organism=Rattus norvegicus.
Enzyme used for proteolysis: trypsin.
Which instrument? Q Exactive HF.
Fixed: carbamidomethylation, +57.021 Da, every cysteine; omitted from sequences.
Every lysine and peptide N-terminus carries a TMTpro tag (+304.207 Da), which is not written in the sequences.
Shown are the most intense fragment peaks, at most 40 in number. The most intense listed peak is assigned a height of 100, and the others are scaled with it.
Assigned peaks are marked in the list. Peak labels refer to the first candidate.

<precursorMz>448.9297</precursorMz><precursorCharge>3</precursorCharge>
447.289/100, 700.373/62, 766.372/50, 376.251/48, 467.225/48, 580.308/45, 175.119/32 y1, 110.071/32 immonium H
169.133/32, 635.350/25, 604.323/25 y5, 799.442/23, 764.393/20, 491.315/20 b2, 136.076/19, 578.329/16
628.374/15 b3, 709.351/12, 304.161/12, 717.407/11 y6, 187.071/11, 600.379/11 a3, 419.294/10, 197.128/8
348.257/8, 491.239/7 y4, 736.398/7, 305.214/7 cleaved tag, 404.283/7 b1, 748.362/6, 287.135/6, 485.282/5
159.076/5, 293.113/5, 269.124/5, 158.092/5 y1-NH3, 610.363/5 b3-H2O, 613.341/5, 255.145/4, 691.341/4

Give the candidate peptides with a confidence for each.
{"VSHILNMAR": 0.99}

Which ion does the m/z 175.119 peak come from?
You are looking at y1 at m/z 175.119, which corresponds to the last residue (R), charge 1+.

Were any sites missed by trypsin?
Count: 0.

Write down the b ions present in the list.
b1, b2 and b3.

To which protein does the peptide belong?
Protein phosphatase Slingshot homolog 3 (Ssh3, Q5XIS1), residues 352 to 360.